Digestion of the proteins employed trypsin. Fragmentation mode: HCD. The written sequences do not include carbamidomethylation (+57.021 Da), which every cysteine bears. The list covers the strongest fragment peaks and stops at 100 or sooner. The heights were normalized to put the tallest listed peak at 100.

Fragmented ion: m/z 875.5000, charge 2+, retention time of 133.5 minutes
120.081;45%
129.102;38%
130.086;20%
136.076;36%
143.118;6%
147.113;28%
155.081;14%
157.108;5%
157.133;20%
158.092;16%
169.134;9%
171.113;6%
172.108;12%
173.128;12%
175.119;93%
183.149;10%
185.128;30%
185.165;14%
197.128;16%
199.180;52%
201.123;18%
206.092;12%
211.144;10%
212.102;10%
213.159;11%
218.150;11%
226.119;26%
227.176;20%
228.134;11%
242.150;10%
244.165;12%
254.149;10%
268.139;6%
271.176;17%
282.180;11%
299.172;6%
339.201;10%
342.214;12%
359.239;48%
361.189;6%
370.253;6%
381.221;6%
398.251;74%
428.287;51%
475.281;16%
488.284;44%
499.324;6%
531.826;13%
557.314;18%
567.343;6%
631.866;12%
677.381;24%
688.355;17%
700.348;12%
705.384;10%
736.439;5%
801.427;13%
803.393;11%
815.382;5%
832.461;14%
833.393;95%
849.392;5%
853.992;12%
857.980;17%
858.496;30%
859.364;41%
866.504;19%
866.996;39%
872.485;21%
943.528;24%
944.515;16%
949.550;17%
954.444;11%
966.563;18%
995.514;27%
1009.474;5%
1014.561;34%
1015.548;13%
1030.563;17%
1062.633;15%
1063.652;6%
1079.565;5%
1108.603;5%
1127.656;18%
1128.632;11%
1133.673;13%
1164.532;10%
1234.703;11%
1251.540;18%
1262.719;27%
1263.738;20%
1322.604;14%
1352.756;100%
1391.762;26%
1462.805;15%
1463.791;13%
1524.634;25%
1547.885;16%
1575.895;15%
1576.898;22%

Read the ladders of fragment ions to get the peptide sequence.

The uncharged mass of the precursor at m/z 875.5000 (2+) is 1748.985 Da.

Series: y; read from: C-terminus; start: water plus a proton (19.018):
y1 175.119: +156.101 = R
y3 359.239: +184.120 = a gap that fits A + L/I (order open)
y4 488.284: +129.045 = E
y6 688.355: +200.071 = a gap that fits A + E (order open)
y8 872.485: +184.130 = a gap that fits A + L/I (order open)
y9 943.528: +71.043 = A
y10 1014.561: +71.033 = A
y11 1127.656: +113.095 = L/I
y13 1352.756: +225.100 = a gap that fits P + Q (order open)
Delta (MH+ - last y): 397.24 = residues left unassigned

The b ladder begins at 1.007 (a proton) and is read from the N-terminus:
b2 185.128: +184.121 = a gap that fits A + L/I (order open)
b3 242.150: +57.022 = G
b4 398.251: +156.101 = R
b ion 736.439: +338.188 = residues left unassigned
b ion 949.550: +213.111 = a gap that fits G + R, or N + V (order open)
b ion 1062.633: +113.083 = L/I
b ion 1133.673: +71.040 = A
b ion 1262.719: +129.046 = E
b ion 1391.762: +129.043 = E
b ion 1462.805: +71.043 = A
b ion 1575.895: +113.090 = L/I
The gap from the last b ion to the whole peptide (MH+, less water) is 156.09, which corresponds to R

From b 949.550, y 872.485 and the neutral mass: 71.03 = A

Combined: [184.121 Da]GR[225.100 Da]LAAALAEEALR. These steps give only the mass of each gap. Leu and Ile weigh the same, so both are written L.

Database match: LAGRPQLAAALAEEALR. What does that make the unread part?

- LA: calculated 184.121, observed 184.121
- PQ: calculated 225.111, observed 225.100
Its calculated mass is 1748.990 Da, and the precursor gives 1748.985.

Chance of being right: 0.99
Matched peaks: 157.108 y1-H2O | 157.133 a2 | 158.092 y1-NH3 | 175.119 y1 | 185.128 b2 | 226.119 int. PQ | 242.150 b3 | 271.176 y2-NH3 | 339.201 int. PQL | 342.214 y3-NH3 | 359.239 y3 | 370.253 a4 | 381.221 b4-NH3 | 398.251 b4 | 475.281 b10 2+ | 488.284 y4 | 531.826 b11 2+ | 567.343 b12 2+ | 631.866 b13 2+ | 688.355 y6 | 736.439 b7 | 866.504 p-H2O 2+ | 866.996 p-NH3 2+ | 872.485 y8 | 943.528 y9 | 949.550 b10 | 1014.561 y10 | 1062.633 b11 | 1127.656 y11 | 1133.673 b12 | 1262.719 b13 | 1352.756 y13 | 1391.762 b14 | 1462.805 b15 | 1547.885 y15-H2O | 1575.895 b16 | 1576.898 b16 13C